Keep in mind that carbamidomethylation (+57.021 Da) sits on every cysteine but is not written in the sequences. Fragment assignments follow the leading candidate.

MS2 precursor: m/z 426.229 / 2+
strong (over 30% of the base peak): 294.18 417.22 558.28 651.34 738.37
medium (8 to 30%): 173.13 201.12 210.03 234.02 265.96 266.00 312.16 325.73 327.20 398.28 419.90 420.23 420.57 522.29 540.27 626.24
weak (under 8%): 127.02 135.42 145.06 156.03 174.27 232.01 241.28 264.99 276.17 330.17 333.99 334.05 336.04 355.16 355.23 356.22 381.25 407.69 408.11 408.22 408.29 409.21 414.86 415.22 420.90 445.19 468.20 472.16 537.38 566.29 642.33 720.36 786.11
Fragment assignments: y2 294.18, y3 409.21, y4 522.29, y5 651.34, y6 738.37, b2 201.12, b3 330.17, b5 558.28, y2-H2O 276.17, y6-H2O 720.36, b3-H2O 312.16, b5-H2O 540.27, a2 173.13, precursor-H2O^2 417.22, SELD internal 445.19
Interpretation: ISELDFK
ID confidence: 98%
PTMs: none; Elemental formula: C39H62N8O13; Calculated mass: 850.4436 Da; Matched intensity: 61%; Bond coverage: 5 of 6; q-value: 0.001; Source protein: tRNA pseudouridine synthase B (truB, P65854); Location: 155-161; Organism: Staphylococcus aureus; Measured neutral mass: 850.443 Da; Stretches of unproven order: F6-K7

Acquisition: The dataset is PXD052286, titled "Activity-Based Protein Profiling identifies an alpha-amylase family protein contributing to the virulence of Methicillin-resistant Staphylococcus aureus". In terms of species, the sample is from Staphylococcus aureus. Sample details: strain: USA300 JE2; material: cells; medium: tryptic soy agar with 100 mM MgCl2; time: 24 h growth; extract: streptavidin enrichment of probe-labelled proteins. Digestion: trypsin. For these measurements the instrument was LTQ Orbitrap and fragmentation was done by CID.